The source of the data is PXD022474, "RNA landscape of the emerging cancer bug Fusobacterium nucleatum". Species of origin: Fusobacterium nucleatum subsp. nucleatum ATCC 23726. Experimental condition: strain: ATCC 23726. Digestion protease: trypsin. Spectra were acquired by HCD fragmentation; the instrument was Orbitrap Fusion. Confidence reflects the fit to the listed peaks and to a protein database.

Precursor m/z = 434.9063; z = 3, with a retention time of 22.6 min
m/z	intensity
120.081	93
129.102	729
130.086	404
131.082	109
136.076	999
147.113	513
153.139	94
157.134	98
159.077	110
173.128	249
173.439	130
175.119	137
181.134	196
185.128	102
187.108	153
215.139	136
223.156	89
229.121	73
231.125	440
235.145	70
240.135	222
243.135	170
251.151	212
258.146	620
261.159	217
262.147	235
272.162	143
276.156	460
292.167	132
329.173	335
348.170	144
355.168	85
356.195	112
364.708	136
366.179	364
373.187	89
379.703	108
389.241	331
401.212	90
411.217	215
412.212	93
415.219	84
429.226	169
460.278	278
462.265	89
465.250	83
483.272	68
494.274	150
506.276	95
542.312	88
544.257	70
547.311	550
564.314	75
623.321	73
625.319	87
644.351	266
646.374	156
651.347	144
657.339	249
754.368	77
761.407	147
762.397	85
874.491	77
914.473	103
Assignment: YKHLDVSALEK, 99%
Mods: none | Theoretical neutral mass: 1301.6980 Da | Error: -0.7 ppm | Matched intensity: 68% | Cleavages seen: 9 of 10 | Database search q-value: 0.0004 | Protein match: 8-amino-7-oxononanoate synthase (bioF, D5RDM5) | Location: 139-149 | Taxon: Fusobacterium nucleatum | Neutral mass: 1301.697 Da | Stretches of unproven order: Y1-K2
Ions assigned:
  147.113 y1 +K
  276.156 y2 +E
  389.241 y3 +L
  460.278 y4 +A
  547.311 y5 +S
  646.374 y6 +V
  761.407 y7 +D
  874.491 y8 +L
  506.276 y9(2+) +H
  292.167 b2 +YK
  429.226 b3 +H
  542.312 b4 +L
  657.339 b5 +D
  329.173 b5(2+)
  914.473 b8 +VSA
  129.102 y1-H2O
  130.086 y1-NH3
  258.146 y2-H2O
  411.217 b3-H2O
  131.082 SA-CO internal
  157.134 AL-CO internal
  159.077 SA internal
  185.128 AL internal
  187.108 VS internal
  215.139 LE-CO internal
  223.156 HL-CO internal
  243.135 LE internal
  251.151 HL internal
  272.162 SAL internal
  366.179 HLD internal
  415.219 LDVS internal
  465.250 HLDV internal
  494.274 KHLD internal
  136.076 imm. Y